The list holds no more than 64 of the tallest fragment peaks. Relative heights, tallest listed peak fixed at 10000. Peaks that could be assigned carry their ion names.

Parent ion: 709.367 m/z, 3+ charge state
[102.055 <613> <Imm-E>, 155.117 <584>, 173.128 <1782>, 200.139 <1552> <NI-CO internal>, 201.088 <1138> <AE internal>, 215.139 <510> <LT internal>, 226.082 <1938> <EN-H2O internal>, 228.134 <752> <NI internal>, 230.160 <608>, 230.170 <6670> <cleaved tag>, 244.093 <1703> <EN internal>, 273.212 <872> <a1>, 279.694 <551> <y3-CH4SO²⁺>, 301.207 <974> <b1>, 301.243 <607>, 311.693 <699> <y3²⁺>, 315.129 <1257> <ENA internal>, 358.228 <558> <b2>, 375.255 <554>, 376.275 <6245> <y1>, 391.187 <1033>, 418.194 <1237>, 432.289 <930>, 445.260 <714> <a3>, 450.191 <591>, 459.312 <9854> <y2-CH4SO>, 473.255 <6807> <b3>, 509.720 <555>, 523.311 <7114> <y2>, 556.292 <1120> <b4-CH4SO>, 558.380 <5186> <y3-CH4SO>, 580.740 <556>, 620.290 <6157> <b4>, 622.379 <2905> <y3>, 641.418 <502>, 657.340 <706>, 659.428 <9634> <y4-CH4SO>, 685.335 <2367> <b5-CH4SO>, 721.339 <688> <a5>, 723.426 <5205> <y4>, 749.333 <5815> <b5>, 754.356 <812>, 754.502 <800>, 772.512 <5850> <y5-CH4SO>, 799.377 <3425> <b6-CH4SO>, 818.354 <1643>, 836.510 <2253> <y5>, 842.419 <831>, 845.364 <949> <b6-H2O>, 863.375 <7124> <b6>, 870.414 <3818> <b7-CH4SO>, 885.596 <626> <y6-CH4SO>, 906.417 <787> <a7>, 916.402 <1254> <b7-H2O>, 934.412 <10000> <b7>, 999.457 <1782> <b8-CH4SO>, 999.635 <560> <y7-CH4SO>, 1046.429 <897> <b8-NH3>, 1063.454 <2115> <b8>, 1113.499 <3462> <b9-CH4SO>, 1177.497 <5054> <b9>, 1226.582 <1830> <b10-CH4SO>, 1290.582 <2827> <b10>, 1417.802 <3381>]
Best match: [+229.1629]-AGDM[+15.9949]ENAENILTVM[+15.9949]K[+229.1629] (confident)
Mods: a TMT 6/10/11-plex tag on the N-terminus, oxidation on M4, oxidation on M14 and a TMT 6/10/11-plex tag on K15 | Formula: C83[13C]8H154N20[15N]2O31S2 | Intensity explained: 89% | Neutral mass: 2125.079 Da

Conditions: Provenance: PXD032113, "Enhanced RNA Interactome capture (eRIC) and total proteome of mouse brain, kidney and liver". Sample species: Mus musculus. Ex vivo enhanced RNA interactome capture (eRIC) was used to define the RNA-bound proteomes of mouse brain, kidney and liver, comparing UV-crosslinked organ cryosections with non-crosslinked controls and with the total proteome input. The sample: strain: C57BL/6J; genotype: wild type. For digestion, trypsin was used. Mass spectrometer: Orbitrap Fusion Lumos.